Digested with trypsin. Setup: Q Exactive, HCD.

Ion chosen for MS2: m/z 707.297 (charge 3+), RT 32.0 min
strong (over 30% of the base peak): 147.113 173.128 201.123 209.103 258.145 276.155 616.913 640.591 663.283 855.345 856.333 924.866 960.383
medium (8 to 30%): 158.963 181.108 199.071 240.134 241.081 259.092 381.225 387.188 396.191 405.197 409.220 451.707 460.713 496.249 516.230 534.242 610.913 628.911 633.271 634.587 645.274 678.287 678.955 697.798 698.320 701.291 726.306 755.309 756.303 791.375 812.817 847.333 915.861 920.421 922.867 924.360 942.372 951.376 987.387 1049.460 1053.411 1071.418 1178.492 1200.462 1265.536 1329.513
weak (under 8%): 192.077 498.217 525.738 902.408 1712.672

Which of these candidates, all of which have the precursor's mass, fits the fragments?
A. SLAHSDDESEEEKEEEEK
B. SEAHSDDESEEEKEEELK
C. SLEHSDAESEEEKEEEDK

A
Matched b and y ions stand at 30 for A, 2 for B and 5 for C.

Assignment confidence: 99%
Explained peaks: y1+ at 147.113 | a2+ at 173.128 | int. AH-CO at 181.108 | b2+ at 201.123 | int. AH at 209.103 | int. EE-H2O at 241.081 | y2-H2O+ at 258.145 | int. EE at 259.092 | y2+ at 276.155 | a4+ at 381.225 | y3-H2O+ at 387.188 | y6++ at 396.191 | y3+ at 405.197 | b4+ at 409.220 | y7-H2O++ at 451.707 | y7++ at 460.713 | b5+ at 496.249 | y4-H2O+ at 516.230 | y4+ at 534.242 | y15+++ at 616.913 | y10++ at 633.271 | y16+++ at 640.591 | y5-H2O+ at 645.274 | y5+ at 663.283 | y17+++ at 678.287 | y11++ at 697.798 | parent-H2O+++ at 701.291 | b7+ at 726.306 | y12++ at 755.309 | y6+ at 791.375 | y13++ at 812.817 | y14-H2O++ at 847.333 | b8+ at 855.345 | y14++ at 856.333 | y7-H2O+ at 902.408 | y15-H2O++ at 915.861 | y7+ at 920.421 | b16++ at 922.867 | b9-H2O+ at 924.360 | y15++ at 924.866 | b9+ at 942.372 | y16-H2O++ at 951.376 | y16++ at 960.383 | b17++ at 987.387 | y8+ at 1049.460 | b10-H2O+ at 1053.411 | b10+ at 1071.418 | y9+ at 1178.492 | b11+ at 1200.462 | y10+ at 1265.536 | b12+ at 1329.513